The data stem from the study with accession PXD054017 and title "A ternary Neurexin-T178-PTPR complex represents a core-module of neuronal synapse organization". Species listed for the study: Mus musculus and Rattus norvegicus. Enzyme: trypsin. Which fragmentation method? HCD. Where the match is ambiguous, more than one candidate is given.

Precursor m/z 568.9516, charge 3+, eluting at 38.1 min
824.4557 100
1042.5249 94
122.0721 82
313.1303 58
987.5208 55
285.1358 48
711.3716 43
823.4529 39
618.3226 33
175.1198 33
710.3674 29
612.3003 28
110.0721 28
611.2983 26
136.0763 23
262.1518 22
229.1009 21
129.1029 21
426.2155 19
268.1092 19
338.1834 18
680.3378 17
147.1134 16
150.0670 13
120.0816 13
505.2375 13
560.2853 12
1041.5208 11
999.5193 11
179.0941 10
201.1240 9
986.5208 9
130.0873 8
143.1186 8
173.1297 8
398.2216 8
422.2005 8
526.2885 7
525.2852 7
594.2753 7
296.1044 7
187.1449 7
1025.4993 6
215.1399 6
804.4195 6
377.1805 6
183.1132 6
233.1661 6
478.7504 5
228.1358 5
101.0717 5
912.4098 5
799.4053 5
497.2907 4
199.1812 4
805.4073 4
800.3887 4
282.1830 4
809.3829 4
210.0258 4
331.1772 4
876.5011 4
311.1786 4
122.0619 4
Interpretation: VTVQAAC[+57.0215]GNSVLQDSR (prob. 90%)
Modifications: carbamidomethylation on C7 | Elemental formula: C68H117N23O26S | Theoretical neutral mass: 1703.8261 Da | Explained intensity: 13% | Bonds covered: 7 of 15 | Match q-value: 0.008
Annotated peaks: immonium Q 101.0717 | a2 173.1297 | y1 175.1198 | b2-H2O 183.1132 | b2 201.1240 | y2 262.1518 | b3-H2O 282.1830 | y3 377.1805 | y4 505.2375 | y5 618.3226 | y7 804.4195